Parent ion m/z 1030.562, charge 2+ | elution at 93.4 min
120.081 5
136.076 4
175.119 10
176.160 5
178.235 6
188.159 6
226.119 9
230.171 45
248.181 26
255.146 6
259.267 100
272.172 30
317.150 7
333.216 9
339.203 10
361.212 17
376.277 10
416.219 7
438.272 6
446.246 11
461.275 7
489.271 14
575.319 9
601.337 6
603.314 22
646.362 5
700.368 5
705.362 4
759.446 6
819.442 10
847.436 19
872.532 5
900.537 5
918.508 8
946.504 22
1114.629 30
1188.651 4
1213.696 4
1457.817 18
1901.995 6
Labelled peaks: y1 +R = 175.119, y2 +P = 272.172, y9 = 1114.629, y10 +V = 1213.696, y12 +PF = 1457.817, b1 +[TMT6plex]-M = 361.212, b2 +Q = 489.271, b3 +N = 603.314, b4 +P = 700.368, b5 +F = 847.436, b6 +V = 946.504, y2-NH3 = 255.146, a1 = 333.216, a2 = 461.275, a3 = 575.319, a5 = 819.442, a6 = 918.508, PQ internal = 226.119, PQL internal = 339.203, VPQL internal = 438.272, PQLVY internal = 601.337, F immonium = 120.081, Y immonium = 136.076, tag ion = 230.171
Peptide: [TMT6plex]-MQNPFVPQLVYIEPR
How sure: confident, 99%
Mods: a TMT 6/10/11-plex tag on the N-terminus | Elemental formula: C93[13C]4H151N22[15N]O24S | Share of listed intensity explained: 60% | Cleavages seen: 8 of 14 | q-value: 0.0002 | Taxon: Bacillus subtilis | Observed mass: 2059.109 Da

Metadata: Source species: Bacillus subtilis PY79. Recorded for this sample: strain: PY79; material: mature spores; extract: high pH reversed-phase peptide fraction; fraction: 7. Proteins were proteolysed with trypsin. Measured on Orbitrap Fusion.